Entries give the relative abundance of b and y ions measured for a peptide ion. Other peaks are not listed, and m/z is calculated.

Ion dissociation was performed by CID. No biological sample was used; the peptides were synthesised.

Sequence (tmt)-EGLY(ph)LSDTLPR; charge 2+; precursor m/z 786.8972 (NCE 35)
<peaks>
272.17|130 (y(2))
359.21|170 (b(1))
385.26|70 (y(3))
416.23|60 (b(2))
486.30|999 (y(4))
529.32|80 (b(3))
601.33|50 (y(5))
688.36|40 (y(6))
772.35|70 (b(4))
801.45|50 (y(7))
885.43|90 (b(5))
972.46|30 (b(6))
1044.48|70 (y(8))
1087.49|949 (b(7))
1157.56|40 (y(9))
1188.54|40 (b(8))
1214.58|220 (y(10))
1301.62|70 (b(9))
1398.68|30 (b(10))
</peaks>

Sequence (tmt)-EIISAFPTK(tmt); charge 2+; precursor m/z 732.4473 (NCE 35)
<peaks>
359.21|410 (b(1))
361.23|20 (y(4)(2+))
376.28|360 (y(1))
440.26|20 (y(6)(2+))
472.30|470 (b(2))
477.32|60 (y(2))
496.80|20 (y(7)(2+))
553.34|30 (y(8)(2+))
574.38|999 (y(3))
585.38|500 (b(3))
672.41|230 (b(4))
721.44|370 (y(4))
743.45|190 (b(5))
792.48|150 (y(5))
879.51|360 (y(6))
890.52|390 (b(6))
987.57|10 (b(7))
992.60|190 (y(7))
1088.62|20 (b(8))
1105.68|80 (y(8))
</peaks>

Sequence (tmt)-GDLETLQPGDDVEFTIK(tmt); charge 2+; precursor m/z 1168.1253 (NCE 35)
<peaks>
376.28|70 (y(1))
402.22|120 (b(2))
489.36|40 (y(2))
515.30|50 (b(3))
590.41|70 (y(3))
644.35|210 (b(4))
737.48|120 (y(4))
745.39|160 (b(5))
858.48|290 (b(6))
866.52|60 (y(5))
965.59|250 (y(6))
986.54|999 (b(7))
1080.61|240 (y(7))
1083.59|10 (b(8))
1140.61|20 (b(9))
1195.64|20 (y(8))
1252.66|40 (y(9))
1255.64|200 (b(10))
1349.71|969 (y(10))
1370.66|160 (b(11))
1469.73|20 (b(12))
1477.77|70 (y(11))
1590.86|60 (y(12))
1598.77|70 (b(13))
1691.91|110 (y(13))
1745.84|30 (b(14))
1820.95|30 (y(14))
1846.89|30 (b(15))
1934.03|80 (y(15))
1959.97|30 (b(16))
</peaks>

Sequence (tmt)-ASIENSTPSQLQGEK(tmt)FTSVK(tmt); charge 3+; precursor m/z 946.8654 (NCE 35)
<peaks>
376.28|624 (y(1))
388.24|250 (b(2))
475.34|125 (y(2))
501.32|375 (b(3))
562.38|500 (y(3))
584.38|375 (y(6)(2+))
630.37|500 (b(4))
648.90|125 (y(7)(2+))
663.42|375 (y(4))
677.41|624 (y(8)(2+))
741.44|250 (y(9)(2+))
744.41|375 (b(5))
797.98|375 (y(10)(2+))
810.49|500 (y(5))
831.44|500 (b(6))
862.01|125 (y(11)(2+))
905.53|500 (y(12)(2+))
932.49|999 (b(7))
954.05|500 (y(13)(2+))
1004.58|375 (y(14)(2+))
1015.05|375 (b(15)(2+))
1048.09|624 (y(15)(2+))
1088.59|624 (b(16)(2+))
1105.12|999 (y(16)(2+))
1116.57|250 (b(9))
1139.11|375 (b(17)(2+))
1167.75|250 (y(6))
1169.64|749 (y(17)(2+))
1182.63|500 (b(18)(2+))
1226.18|375 (y(18)(2+))
1232.16|500 (b(19)(2+))
1244.63|250 (b(10))
1269.69|375 (y(19)(2+))
1296.79|250 (y(7))
1353.81|500 (y(8))
1357.72|250 (b(11))
1481.87|125 (y(9))
1485.77|125 (b(12))
1671.84|250 (b(14))
</peaks>

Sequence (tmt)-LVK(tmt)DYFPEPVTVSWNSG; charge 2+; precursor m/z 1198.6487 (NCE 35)
<peaks>
442.32|20 (b(2))
550.23|30 (y(5))
649.29|20 (y(6))
725.92|410 (b(8)(2+))
750.34|40 (y(7))
774.45|80 (b(9)(2+))
799.58|80 (b(3))
823.98|460 (b(10)(2+))
874.51|310 (b(11)(2+))
914.61|999 (b(4))
924.04|330 (b(12)(2+))
946.46|150 (y(9))
967.56|340 (b(13)(2+))
1060.60|60 (b(14)(2+))
1077.67|290 (b(5))
1117.62|430 (b(15)(2+))
1161.13|230 (b(16)(2+))
1172.56|210 (y(11))
1224.74|639 (b(6))
1319.63|60 (y(12))
1321.79|30 (b(7))
1450.83|549 (b(8))
1482.69|70 (y(13))
1547.89|10 (b(9))
1646.96|240 (b(10))
1748.00|50 (b(11))
1847.07|110 (b(12))
1934.10|30 (b(13))
1954.97|20 (y(15))
</peaks>

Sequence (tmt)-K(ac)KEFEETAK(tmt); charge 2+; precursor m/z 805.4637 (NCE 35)
<peaks>
376.28|959 (y(1))
400.28|70 (b(1))
402.74|30 (b(4)(2+))
403.73|40 (y(5)(2+))
447.31|440 (y(2))
467.27|40 (b(5)(2+))
528.37|529 (b(2))
531.79|70 (b(6)(2+))
541.78|30 (y(7)(2+))
548.36|999 (y(3))
582.31|50 (b(7)(2+))
617.83|180 (b(8)(2+))
657.41|679 (b(3))
677.40|879 (y(4))
933.52|599 (b(5))
953.51|689 (y(6))
1062.57|729 (b(6))
1082.56|699 (y(7))
1163.61|250 (b(7))
1210.65|20 (y(8))
1234.65|480 (b(8))
</peaks>

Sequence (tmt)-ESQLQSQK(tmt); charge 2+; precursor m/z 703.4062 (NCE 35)
<peaks>
359.21|500 (b(1))
376.28|812 (y(1))
446.24|312 (b(2))
504.33|312 (y(2))
524.30|62 (y(7)(2+))
574.30|874 (b(3))
591.37|999 (y(3))
687.39|937 (b(4))
719.42|500 (y(4))
815.45|500 (b(5))
832.51|437 (y(5))
902.48|250 (b(6))
960.57|375 (y(6))
1030.54|562 (b(7))
1047.60|687 (y(7))
</peaks>

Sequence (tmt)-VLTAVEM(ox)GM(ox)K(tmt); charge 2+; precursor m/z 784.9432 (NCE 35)
<peaks>
329.24|611 (b(1))
376.28|423 (y(1))
442.32|811 (b(2))
523.31|71 (y(2))
543.37|447 (b(3))
580.33|282 (y(3))
614.41|752 (b(4))
620.83|71 (y(9)(2+))
713.48|917 (b(5))
727.37|517 (y(4))
842.52|999 (b(6))
856.41|635 (y(5))
955.48|482 (y(6))
989.55|259 (b(7))
1026.52|482 (y(7))
1046.58|129 (b(8))
1127.56|729 (y(8))
1193.61|200 (b(9))
1240.65|564 (y(9))
</peaks>

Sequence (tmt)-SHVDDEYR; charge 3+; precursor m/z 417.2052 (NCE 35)
<peaks>
175.12|60 (y(1))
227.63|190 (b(2)(2+))
234.12|10 (y(3)(2+))
277.17|140 (b(3)(2+))
291.63|10 (y(4)(2+))
317.20|60 (b(1))
334.68|519 (b(4)(2+))
338.18|440 (y(2))
392.20|280 (b(5)(2+))
398.68|480 (y(6)(2+))
454.26|999 (b(2))
456.72|330 (b(6)(2+))
467.22|120 (y(3))
538.25|30 (b(7)(2+))
553.33|40 (b(3))
582.25|330 (y(4))
668.36|10 (b(4))
697.28|589 (y(5))
796.35|70 (y(6))
</peaks>

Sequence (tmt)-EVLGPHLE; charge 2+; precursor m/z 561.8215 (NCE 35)
<peaks>
261.14|20 (y(2))
359.21|20 (b(1))
398.20|20 (y(3))
431.75|999 (b(6)(2+))
458.28|40 (b(2))
488.29|280 (b(7)(2+))
495.26|30 (y(4))
552.28|20 (y(5))
571.37|50 (b(3))
628.39|170 (b(4))
665.36|10 (y(6))
725.44|60 (b(5))
764.43|30 (y(7))
862.50|60 (b(6))
</peaks>

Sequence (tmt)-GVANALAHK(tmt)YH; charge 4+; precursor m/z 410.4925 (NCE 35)
<peaks>
156.08|40 (y(1))
271.82|30 (y(4)(3+))
295.50|80 (y(5)(3+))
319.14|40 (y(2))
333.20|160 (y(6)(3+))
338.70|50 (y(3)(2+))
356.88|150 (y(7)(3+))
386.26|210 (b(2))
394.89|190 (y(8)(3+))
418.57|10 (y(9)(3+))
442.75|999 (y(5)(2+))
457.30|220 (b(3))
482.28|10 (b(8)(2+))
495.30|160 (b(10)(3+))
499.29|809 (y(6)(2+))
534.81|480 (y(7)(2+))
571.34|270 (b(4))
591.83|210 (y(8)(2+))
642.38|230 (b(5))
676.40|10 (y(3))
</peaks>